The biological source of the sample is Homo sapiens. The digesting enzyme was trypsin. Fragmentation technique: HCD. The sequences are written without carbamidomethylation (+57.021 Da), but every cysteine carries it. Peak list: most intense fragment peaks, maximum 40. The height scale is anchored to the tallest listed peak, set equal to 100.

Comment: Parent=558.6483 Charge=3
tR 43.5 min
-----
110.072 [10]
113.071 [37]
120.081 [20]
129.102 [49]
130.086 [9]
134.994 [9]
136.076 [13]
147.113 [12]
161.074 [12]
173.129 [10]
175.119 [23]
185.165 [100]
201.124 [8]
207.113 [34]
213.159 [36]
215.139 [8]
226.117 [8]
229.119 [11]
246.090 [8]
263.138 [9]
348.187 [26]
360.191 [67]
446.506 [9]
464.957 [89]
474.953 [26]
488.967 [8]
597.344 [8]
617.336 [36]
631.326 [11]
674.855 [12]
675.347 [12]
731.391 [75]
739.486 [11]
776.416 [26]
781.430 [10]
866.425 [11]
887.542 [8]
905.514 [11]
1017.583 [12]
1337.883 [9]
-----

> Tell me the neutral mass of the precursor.
Evaluating 3 × (m/z − 1.00728) gives 1672.923 Da.

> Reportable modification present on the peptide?
Modifications to report: none.

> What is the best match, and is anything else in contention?
#1 IVIDSEIKDSLLSNK [99%]

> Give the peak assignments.
129.102 y1-H2O, 130.086 y1-NH3, 147.113 y1, 185.165 a2, 213.159 b2, 348.187 y3, 617.336 y11^2, 674.855 y12^2, 731.391 y13^2, 776.416 y7, 1017.583 y9

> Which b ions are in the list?
b2.

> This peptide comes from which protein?
MAX gene-associated protein (MGA, Q8IWI9), residues 2928 to 2942.

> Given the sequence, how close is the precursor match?
That is an error of -1.0 ppm, since the calculated m/z is 558.6488.

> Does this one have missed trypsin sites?
Count: 1. Location: after K8.